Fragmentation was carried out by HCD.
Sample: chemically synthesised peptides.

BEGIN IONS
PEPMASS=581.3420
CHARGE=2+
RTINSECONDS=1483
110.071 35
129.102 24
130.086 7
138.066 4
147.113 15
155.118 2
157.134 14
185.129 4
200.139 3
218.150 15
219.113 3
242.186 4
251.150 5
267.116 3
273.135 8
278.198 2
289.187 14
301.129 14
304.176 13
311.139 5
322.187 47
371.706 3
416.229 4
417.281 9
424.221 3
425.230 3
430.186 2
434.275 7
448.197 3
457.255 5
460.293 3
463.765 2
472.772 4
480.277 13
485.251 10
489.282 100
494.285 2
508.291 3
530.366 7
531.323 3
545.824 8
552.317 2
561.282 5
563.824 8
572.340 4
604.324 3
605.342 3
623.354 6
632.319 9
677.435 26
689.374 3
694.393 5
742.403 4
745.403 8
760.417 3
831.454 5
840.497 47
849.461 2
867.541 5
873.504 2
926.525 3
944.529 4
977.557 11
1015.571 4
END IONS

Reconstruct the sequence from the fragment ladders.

Precursor at m/z 581.3420 and 2+, hence neutral mass 1160.669 Da.

y series, C-terminal residue first, counted from water plus a proton (19.018):
y1 147.113: +128.095 = K
y2 218.150: +71.037 = A
y3 289.187: +71.037 = A
y4 417.281: +128.094 = K
y5 530.366: +113.085 = L/I
y6 677.435: +147.069 = F
y7 840.497: +163.062 = Y
y8 977.557: +137.060 = H
MH+ exceeds the last y ion by 184.12, corresponding to a gap, perhaps A + L/I

Start at 1.007 (a proton) and follow the b series from the N-terminus:
b2 185.129: +184.122 = a gap, perhaps A + L/I
b3 322.187: +137.058 = H
b4 485.251: +163.064 = Y
b5 632.319: +147.068 = F
b6 745.403: +113.084 = L/I
b7 873.504: +128.101 = K
b8 944.529: +71.025 = A
b9 1015.571: +71.042 = A
From the last b ion to the whole peptide (MH+, less water): 128.10 = K

Together the steps give [184.122 Da]HYFLKAAK, with each open stretch written as its mass. Mass does not tell L from I, so L stands for either.

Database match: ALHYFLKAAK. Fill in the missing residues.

AL accounts for the 184.122 gap (calc. 184.121).
Peptide mass: 1160.671 Da (calculated).

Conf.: very strong, 99%
Explained peaks: 110.071 is imm. H, 129.102 is y1-H2O, 130.086 is y1-NH3, 147.113 is y1, 157.134 is a2, 185.129 is b2, 200.139 is y2-H2O, 218.150 is y2, 242.186 is int LK, 251.150 is int LH, 273.135 is int HY-CO, 289.187 is y3, 301.129 is int HY, 304.176 is b3-H2O, 311.139 is int YF, 322.187 is b3, 417.281 is y4, 424.221 is int YFL, 448.197 is int HYF, 457.255 is a4, 460.293 is int FLKA, 463.765 is b8-H2O^2, 472.772 is b8^2, 485.251 is b4, 489.282 is y8^2, 508.291 is b9^2, 530.366 is y5, 545.824 is y9^2, 552.317 is int YFLK, 561.282 is int LHYF, 572.340 is p-H2O^2, 604.324 is a5, 632.319 is b5, 677.435 is y6, 745.403 is b6, 840.497 is y7, 873.504 is b7, 926.525 is b8-H2O, 944.529 is b8, 977.557 is y8, 1015.571 is b9